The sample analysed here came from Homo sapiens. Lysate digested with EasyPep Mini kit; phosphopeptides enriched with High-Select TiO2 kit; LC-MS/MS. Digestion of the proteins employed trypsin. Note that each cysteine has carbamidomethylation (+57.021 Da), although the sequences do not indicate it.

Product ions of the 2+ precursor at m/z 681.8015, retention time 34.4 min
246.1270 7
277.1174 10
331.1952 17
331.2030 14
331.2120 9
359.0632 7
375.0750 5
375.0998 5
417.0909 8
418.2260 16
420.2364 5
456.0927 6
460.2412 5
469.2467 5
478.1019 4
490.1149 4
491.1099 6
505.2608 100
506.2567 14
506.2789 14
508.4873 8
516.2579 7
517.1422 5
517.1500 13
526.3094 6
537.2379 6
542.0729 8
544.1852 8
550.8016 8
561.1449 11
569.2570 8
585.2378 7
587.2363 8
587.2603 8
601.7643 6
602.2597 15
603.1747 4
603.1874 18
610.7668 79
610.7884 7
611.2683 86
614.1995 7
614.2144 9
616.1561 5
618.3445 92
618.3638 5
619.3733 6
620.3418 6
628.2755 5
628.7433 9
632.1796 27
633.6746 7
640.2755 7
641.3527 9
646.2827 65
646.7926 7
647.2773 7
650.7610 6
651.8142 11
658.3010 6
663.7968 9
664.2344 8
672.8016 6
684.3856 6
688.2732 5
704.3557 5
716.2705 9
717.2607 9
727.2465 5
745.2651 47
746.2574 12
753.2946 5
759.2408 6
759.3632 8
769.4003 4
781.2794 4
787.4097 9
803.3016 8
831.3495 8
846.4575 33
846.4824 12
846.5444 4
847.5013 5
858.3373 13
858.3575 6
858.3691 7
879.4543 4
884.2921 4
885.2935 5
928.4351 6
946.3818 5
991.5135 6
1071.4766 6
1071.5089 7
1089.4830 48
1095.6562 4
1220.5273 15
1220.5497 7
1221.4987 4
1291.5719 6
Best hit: AAMY[+79.9663]DIISSPSK (99%)
PTMs: phosphorylation on Y4
Calculated monoisotopic mass: 1361.5938 Da
From protein: Nipped-B-like protein (NIPBL, Q6KC79)
Location: 342-353
Neutral mass: 1361.588 Da
Marked peaks: 246.13 [a3+], 331.20 [y3+], 359.06 [internal-Y[+79.9663]D], 375.08 [internal-MY[+79.9663]], 418.23 [y4+], 505.26 [y5+], 517.15 [b4+], 601.76 [y10-H2O++], 602.26 [y10-NH3++], 603.19 [internal-MY[+79.9663]DI], 610.77 [y10++], 611.27 [y10++ isotope], 618.34 [y6+], 632.18 [b5+], 646.28 [y11++], 672.80 [prec-H2O++], 727.25 [b6-H2O+], 745.27 [b6+], 846.46 [y8+], 858.34 [b7+], 1071.48 [y9-H2O+], 1089.48 [y9+], 1220.53 [y10+], 1291.57 [y11+]